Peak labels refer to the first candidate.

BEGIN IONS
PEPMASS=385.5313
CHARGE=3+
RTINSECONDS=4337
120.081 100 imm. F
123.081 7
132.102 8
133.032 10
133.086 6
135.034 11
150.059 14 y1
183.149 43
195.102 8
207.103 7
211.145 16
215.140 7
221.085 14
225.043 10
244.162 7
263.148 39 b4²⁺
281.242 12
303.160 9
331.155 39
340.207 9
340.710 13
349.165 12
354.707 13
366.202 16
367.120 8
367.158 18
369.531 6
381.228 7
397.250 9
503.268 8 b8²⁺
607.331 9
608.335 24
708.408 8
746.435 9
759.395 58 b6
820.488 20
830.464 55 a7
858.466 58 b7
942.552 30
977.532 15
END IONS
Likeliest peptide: RRPDYAVFM (fairly high, 95%)
Calculated mass: 1153.5702 Da | Intensity explained: 43% | Bond coverage: 4 of 8 | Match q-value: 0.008 | Protein match: Frizzled-8 (FZD8, Q9H461) | Position in protein: 579-587 | Neutral mass: 1153.572 Da

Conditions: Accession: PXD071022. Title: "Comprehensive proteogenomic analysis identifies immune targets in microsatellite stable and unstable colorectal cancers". In terms of species, the sample is from Homo sapiens. Experimental condition: material: primary tumor tissue (colon); clinical group: colorectal signet ring cell carcinoma; extract: HLA class I peptides (W6/32 immunoprecipitation). Peptides analyzed as is, no protease digest. Measured on Orbitrap Ascend.